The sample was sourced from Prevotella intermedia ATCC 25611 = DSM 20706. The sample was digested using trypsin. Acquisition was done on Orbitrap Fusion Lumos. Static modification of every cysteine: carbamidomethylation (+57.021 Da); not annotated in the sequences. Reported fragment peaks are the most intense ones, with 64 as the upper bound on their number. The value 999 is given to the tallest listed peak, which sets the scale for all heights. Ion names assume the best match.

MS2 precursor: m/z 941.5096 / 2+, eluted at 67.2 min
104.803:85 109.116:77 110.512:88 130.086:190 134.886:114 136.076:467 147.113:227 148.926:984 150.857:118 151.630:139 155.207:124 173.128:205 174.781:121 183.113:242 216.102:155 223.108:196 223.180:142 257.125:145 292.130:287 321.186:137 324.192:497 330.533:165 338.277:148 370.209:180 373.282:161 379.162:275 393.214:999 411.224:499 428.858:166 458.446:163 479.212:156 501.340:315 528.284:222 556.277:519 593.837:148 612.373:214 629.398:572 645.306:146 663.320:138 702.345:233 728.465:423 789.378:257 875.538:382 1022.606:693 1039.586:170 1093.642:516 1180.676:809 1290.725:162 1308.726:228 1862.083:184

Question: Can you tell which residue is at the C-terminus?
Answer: K, that is, lysine.

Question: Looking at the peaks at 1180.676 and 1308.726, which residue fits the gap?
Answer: That is a gap of 128.050, so it matches glutamine (Q) (residue mass 128.059).

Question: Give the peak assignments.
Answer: y1-NH3 (130.086), imm Y (136.076), y1 (147.113), a2 (183.113), QQ internal (257.125), YQ internal (292.130), b3 (324.192), QQL internal (370.209), y3 (373.282), SYQ internal (379.162), b4-H2O (393.214), b4 (411.224), y4 (501.340), b5-H2O (556.277), y5-NH3 (612.373), y5 (629.398), b6 (702.345), y6 (728.465), b7 (789.378), y7 (875.538), y8 (1022.606), y9 (1093.642), y10 (1180.676), y11-H2O (1290.725), y11 (1308.726)

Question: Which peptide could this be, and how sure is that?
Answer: [Gln->pyro-Glu]-QVLSYQSAFFVQQLLK - 99%

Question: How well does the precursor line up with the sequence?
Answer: From the calculated m/z, 941.5091, an error of +0.5 ppm follows.

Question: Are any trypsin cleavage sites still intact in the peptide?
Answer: None present.

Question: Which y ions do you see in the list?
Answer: y1, y3, y4, y5, y6, y7, y8, y9, y10 and y11.

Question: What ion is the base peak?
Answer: m/z 393.214 is labelled b4-H2O, which refers to the first 4 residues (QVLS), charge 1+ after loss of water.